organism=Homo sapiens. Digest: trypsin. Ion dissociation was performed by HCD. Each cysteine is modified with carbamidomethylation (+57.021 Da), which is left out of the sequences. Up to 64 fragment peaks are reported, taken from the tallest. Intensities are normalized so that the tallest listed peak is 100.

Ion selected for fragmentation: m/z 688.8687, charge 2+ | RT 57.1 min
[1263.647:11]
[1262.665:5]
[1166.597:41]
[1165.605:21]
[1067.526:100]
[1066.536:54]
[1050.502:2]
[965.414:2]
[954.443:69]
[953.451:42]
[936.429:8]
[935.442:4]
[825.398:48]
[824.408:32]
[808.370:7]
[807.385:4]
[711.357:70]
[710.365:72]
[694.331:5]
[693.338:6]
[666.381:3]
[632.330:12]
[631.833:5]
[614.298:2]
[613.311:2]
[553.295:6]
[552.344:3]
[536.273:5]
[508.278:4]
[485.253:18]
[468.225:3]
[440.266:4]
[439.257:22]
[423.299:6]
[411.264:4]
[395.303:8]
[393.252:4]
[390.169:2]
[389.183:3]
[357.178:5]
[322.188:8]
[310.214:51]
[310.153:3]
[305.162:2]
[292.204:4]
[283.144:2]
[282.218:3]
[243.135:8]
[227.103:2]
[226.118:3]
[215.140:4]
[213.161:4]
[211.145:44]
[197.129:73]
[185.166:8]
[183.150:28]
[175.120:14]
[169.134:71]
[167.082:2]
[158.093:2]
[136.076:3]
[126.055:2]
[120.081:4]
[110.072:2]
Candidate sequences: {"IPVIENPQ[+0.9840]YFR": "about even, 55%", "IPVIEN[+0.9840]PQYFR": "less likely, 30%", "IPVIENPQYFR at M+1": "less likely, 15%"}
Protein's organism: Homo sapiens
Explained peaks under the best match:
1067.526  y8
197.129  int(PV)
169.134  int(PV-CO)
711.357  y5
954.443  y7
310.214  b3
825.398  y6
211.145  b2
1166.597  y9
183.150  a2
439.257  int(PVIE)
485.253  y3
175.120  y1
632.330  y10²⁺
1263.647  y10
395.303  a4
322.188  y2
185.166  int(VI-CO)
936.429  y7-H2O
243.135  int(IE)
808.370  y6-NH3
423.299  b4
357.178  int(IEN)
694.331  y5-NH3
292.204  b3-H2O
213.161  int(VI)
215.140  int(IE-CO)
120.081  immonium F
468.225  y3-NH3
282.218  a3
666.381  b6
552.344  b5
136.076  immonium Y
227.103  int(PQ[+0.9840])
1050.502  y8-NH3
390.169  int(PQ[+0.9840]Y)
614.298  y4
305.162  y2-NH3
158.093  y1-NH3